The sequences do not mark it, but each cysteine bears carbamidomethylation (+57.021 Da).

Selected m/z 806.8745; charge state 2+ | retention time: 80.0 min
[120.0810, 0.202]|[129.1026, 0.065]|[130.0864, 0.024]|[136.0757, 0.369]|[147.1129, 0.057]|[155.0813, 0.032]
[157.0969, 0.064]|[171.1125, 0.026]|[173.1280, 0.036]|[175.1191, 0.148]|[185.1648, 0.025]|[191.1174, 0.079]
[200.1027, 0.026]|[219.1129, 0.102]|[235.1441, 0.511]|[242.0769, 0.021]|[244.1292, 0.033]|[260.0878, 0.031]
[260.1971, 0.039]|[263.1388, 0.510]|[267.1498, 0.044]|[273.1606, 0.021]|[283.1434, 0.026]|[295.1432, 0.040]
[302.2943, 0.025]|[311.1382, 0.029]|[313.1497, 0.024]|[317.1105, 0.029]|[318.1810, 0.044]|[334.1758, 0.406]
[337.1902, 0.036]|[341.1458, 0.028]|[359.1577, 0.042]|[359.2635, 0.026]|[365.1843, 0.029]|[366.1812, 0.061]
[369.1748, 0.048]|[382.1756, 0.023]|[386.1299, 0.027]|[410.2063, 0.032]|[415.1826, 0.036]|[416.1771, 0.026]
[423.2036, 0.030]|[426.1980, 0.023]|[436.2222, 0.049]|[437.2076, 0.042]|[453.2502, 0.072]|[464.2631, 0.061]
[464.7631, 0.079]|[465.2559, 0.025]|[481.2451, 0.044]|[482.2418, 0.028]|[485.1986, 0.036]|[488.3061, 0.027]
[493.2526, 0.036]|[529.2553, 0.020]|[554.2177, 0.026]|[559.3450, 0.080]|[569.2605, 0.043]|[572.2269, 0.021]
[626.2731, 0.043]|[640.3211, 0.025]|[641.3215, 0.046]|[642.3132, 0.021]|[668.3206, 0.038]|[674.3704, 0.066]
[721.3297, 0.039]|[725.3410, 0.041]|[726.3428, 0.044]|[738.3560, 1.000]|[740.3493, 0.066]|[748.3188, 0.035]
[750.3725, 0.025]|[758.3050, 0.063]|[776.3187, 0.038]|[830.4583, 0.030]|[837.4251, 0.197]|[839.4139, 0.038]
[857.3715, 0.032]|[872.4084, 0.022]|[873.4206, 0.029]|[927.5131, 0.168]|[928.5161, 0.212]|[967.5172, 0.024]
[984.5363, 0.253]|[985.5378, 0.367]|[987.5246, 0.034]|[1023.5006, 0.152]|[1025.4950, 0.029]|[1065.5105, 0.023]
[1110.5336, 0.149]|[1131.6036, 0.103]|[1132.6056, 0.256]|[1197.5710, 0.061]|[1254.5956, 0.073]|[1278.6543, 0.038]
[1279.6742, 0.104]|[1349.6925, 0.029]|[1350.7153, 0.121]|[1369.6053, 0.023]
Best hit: VGSDGSSWVPGFFDR
Estimated probability: 0.99
Elemental formula: C73H101N19O23 | Error: +1.7 ppm | Matched intensity: 31% | Bonds covered: 10 of 14 | Species: Ectocarpus siliculosus | Observed mass: 1611.734 Da | Order not shown by the fragments: V1-G2, P10-F12, F13-D14
Interpreted peaks: [(120.0810, "immonium F"), (129.1026, "a2"), (157.0969, "b2"), (175.1191, "y1"), (242.0769, "internal GSD-H2O"), (244.1292, "b3"), (260.0878, "internal GSD"), (317.1105, "internal GSDG"), (341.1458, "b4-H2O"), (359.1577, "b4"), (410.2063, "y7-H2O^2"), (416.1771, "b5"), (437.2076, "y3"), (485.1986, "b6-H2O"), (572.2269, "b7-H2O"), (721.3297, "y6-NH3"), (738.3560, "y6"), (758.3050, "b8-H2O"), (776.3187, "b8"), (837.4251, "y7"), (857.3715, "b9-H2O"), (1023.5006, "y8"), (1110.5336, "y9"), (1197.5710, "y10"), (1254.5956, "y11"), (1369.6053, "y12")]
Another precursor seems to contribute: YVAFFGPGVDAEVIK (2+), giving y1 147.1129, y2 260.1971, b2 263.1388, b3 334.1758, y3 359.2635, b4 481.2451, y4 488.3061, y5 559.3450, y6 674.3704, y8 830.4583, y9 927.5131, y10 984.5363, y11 1131.6036

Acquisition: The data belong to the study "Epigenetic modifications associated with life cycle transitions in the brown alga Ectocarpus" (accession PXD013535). The sample was prepared from Ectocarpus siliculosus. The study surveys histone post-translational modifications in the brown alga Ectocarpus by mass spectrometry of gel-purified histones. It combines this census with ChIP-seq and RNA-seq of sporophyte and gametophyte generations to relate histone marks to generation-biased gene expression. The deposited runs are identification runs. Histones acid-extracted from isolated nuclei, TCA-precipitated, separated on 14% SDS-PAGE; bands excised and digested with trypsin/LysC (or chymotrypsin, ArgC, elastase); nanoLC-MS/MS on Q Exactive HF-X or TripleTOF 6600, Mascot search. Sample conditions: strain: Ec32; material: histones from isolated nuclei; extract: acid-extracted histones, SDS-PAGE gel band, protease digest. The peptides result from digestion with trypsin. Data were collected with HCD fragmentation on Q Exactive HF-X.